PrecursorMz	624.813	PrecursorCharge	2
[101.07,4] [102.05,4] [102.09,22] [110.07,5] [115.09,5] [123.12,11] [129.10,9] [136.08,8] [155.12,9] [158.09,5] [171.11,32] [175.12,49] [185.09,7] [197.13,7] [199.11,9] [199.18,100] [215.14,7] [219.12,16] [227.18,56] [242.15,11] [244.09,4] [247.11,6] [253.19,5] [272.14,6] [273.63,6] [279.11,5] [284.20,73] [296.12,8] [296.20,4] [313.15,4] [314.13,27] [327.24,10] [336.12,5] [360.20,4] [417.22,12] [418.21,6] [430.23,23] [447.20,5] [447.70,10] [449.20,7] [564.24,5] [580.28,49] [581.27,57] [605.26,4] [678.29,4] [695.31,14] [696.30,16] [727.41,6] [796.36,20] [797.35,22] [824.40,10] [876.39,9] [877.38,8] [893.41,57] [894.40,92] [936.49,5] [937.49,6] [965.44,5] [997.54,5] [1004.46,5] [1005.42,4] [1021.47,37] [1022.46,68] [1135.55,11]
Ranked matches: {"ILGAPTDYGAN[+0.9840]R": "80%"}
Measured neutral mass: 1247.611 Da
Explained peaks: a2 (199.18); y8 (894.40); b3 (284.20); y10 (1022.46); y5 (581.27); b2 (227.18); y1 (175.12); int(LG) (171.11); int(PTD) (314.13); y7 (797.35); y6 (696.30); int(LGA) (242.15); y8++ (447.70); y8-H2O (876.39); int(PT) (199.11); int(PTD-H2O) (296.12); y8-NH3 (877.38); Y immonium (136.08); y2-H2O (272.14); y4 (418.21); int(DYG) (336.12); y9 (965.44); y1-NH3 (158.09); y5-NH3 (564.24); int(GAN[+0.9840]) (244.09); y6-H2O (678.29); y10-NH3 (1005.42); int(PTDYGA) (605.26)

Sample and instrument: The material is from Haloferax volcanii. The peptides come from proteins digested with trypsin. Spectra were acquired by HCD fragmentation; the instrument was LTQ Orbitrap Velos.